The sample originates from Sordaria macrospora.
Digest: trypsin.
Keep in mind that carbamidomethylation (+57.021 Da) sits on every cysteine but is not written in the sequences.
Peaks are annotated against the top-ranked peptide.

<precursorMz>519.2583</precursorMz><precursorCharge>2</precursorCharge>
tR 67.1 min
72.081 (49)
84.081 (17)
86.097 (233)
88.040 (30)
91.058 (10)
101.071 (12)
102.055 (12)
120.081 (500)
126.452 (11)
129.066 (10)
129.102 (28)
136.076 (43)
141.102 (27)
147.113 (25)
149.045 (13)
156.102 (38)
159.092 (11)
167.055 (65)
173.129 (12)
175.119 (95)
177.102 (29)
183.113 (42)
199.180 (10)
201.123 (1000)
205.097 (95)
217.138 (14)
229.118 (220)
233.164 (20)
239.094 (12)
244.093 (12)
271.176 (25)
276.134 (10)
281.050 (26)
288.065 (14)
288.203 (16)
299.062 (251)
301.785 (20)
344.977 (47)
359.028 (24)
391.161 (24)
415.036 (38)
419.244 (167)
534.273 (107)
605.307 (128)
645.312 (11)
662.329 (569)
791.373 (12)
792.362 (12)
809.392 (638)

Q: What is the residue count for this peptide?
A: 9 amino acid residues.

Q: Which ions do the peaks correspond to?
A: 175.119: y1+, 288.203: y2+, 419.244: y3+, 534.273: y4+, 605.307: y5+, 662.329: y6+, 809.392: y7+, 229.118: b2+, 271.176: y2-NH3+, 88.040: a1+, 201.123: a2+, 101.071: GA-CO internal, 129.066: GA internal, 177.102: FG-CO internal, 205.097: FG internal, 244.093: GAD internal, 276.134: FGA internal, 391.161: FGAD internal, 86.097: imm. L/I, 120.081: imm. F

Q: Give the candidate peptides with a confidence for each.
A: DIFGADMLR
Confidence: high, 99%
Other possibilities: -

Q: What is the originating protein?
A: Indole-diterpene biosynthesis protein PaxU (SMACR_08719, A0A8S8ZPL6), residues 113 to 121.

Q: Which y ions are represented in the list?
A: y1, y2, y3, y4, y5, y6 and y7.

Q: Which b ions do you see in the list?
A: b2.

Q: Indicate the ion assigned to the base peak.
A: m/z: 201.123 | Ion: a2+ | Description: the first 2 residues (DI), charge 1+, minus CO